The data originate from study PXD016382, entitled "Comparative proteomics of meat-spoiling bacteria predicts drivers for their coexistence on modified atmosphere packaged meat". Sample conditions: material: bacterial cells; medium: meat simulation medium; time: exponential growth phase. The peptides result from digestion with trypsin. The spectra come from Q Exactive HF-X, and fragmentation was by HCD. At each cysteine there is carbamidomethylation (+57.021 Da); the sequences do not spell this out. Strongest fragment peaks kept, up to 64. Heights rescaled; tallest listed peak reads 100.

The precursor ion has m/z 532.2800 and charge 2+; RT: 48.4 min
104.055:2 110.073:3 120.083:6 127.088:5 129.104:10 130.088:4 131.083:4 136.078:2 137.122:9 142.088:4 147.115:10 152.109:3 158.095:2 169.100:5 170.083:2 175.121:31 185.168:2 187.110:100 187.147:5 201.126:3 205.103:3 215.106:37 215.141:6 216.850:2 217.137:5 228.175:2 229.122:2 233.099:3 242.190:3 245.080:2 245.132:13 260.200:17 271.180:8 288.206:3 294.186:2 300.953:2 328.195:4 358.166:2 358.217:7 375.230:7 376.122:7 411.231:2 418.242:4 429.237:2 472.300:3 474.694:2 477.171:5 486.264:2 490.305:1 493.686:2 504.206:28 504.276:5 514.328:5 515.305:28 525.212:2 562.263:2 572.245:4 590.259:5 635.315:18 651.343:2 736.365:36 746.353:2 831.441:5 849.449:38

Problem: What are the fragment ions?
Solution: 147.12 y1, 260.20 y2, 375.23 y3, 504.28 y4, 635.32 y5, 736.37 y6, 849.45 y7, 215.11 b2, 328.20 b3, 429.24 b4, 129.10 y1-H2O, 130.09 y1-NH3, 242.19 y2-H2O, 486.26 y4-H2O, 831.44 y7-H2O, 411.23 b4-H2O, 187.11 a2, 187.15 LT-CO internal, 201.13 DL-CO internal, 205.10 TM-CO internal, 215.14 LT internal, 229.12 DL internal, 233.10 TM internal, 245.08 ED internal, 358.17 EDL internal, 376.12 MED internal, 477.17 TMED internal, 104.06 imm(M)

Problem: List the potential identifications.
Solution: DVLTMEDLK [99%]

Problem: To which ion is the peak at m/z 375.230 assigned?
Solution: m/z 375.230 is labelled y3, which refers to the last 3 residues (DLK), charge 1+.